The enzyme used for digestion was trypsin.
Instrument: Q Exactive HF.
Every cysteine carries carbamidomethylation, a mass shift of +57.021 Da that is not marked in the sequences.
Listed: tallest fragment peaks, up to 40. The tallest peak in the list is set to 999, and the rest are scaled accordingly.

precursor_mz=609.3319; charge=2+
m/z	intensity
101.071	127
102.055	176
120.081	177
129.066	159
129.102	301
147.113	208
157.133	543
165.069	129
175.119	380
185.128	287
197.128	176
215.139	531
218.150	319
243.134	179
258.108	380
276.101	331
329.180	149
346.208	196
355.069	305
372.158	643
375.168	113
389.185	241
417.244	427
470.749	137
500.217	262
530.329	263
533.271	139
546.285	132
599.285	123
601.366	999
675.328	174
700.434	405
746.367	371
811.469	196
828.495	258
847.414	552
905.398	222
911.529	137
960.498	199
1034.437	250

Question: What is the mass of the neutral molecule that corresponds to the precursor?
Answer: It comes to 1216.649 Da, via (m/z − 1.00728) × 2.

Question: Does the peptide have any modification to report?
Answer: Yes. Modification list: oxidation on M3.

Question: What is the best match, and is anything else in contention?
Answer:
1) EIM(+15.99)QVALAQAK, 0.99

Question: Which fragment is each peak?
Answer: y1 = 147.11; y2 = 218.15; y3 = 346.21; y4 = 417.24; y5 = 530.33; y6 = 601.37; y7 = 700.43; y8 = 828.50; b2 = 243.13; y1-18 = 129.10; y3-17 = 329.18; y8-17 = 811.47; y9-64 = 911.53; b3-18 = 372.16; b4-18 = 500.22; b5-18 = 599.29; a1 = 102.06; a2 = 215.14; internal AL-28 = 157.13; internal AL = 185.13; internal M(+15.99)Q = 276.10; internal M(+15.99)QV = 375.17; internal IM(+15.99)Q = 389.19; immonium Q = 101.07